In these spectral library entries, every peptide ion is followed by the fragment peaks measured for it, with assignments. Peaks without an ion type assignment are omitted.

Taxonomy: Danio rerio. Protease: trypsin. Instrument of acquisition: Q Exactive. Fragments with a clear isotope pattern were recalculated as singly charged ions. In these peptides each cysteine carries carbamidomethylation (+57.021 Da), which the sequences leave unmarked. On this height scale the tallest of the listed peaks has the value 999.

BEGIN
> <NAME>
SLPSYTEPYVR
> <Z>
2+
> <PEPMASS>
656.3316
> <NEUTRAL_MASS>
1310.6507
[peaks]
1. 1111.5400	999 y9
2. 1014.4867	613 y8
3. 173.1284	559 a2
4. 534.3030	550 y4
5. 927.4551	503 y7
6. 764.3907	455 y6
7. 136.0757	428 imm(Y)
8. 185.0921	287 int(PS)
9. 157.0971	245 int(PS-CO)
10. 663.3455	177 y5
11. 175.1189	169 y1
12. 201.1234	120 b2
13. 1093.5260	111 y9-H2O
14. 167.0810	87 int(PS-H2O)
15. 330.1439	70 int(PSY-H2O)
16. 265.1175	55 int(YT)
17. 996.4684	53 y8-H2O
18. 517.2754	53 y4-NH3
19. 578.2439	44 int(PSYTE)
20. 223.1070	40 int(SY-CO)
21. 348.1538	37 int(PSY)
22. 247.1081	28 int(YT-H2O)
23. 251.1022	22 int(SY)
24. 449.2021	22 int(PSYT)
END
Chance of being right: 99%

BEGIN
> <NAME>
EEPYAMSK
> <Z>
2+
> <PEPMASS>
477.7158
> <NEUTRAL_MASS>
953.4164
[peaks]
1. 129.1023	999 y1-H2O
2. 147.1127	984 y1
3. 136.0756	740 imm(Y)
4. 130.0863	642 y1-NH3
5. 696.3371	583 y6
6. 102.0552	336 a1
7. 332.1606	248 int(PYA)
8. 231.0973	236 a2
9. 436.2227	236 y4
10. 599.2833	165 y5
11. 234.1452	152 y2
12. 241.0817	149 b2-H2O
13. 259.0935	120 b2
14. 365.1848	119 y3
END
Chance of being right: 99%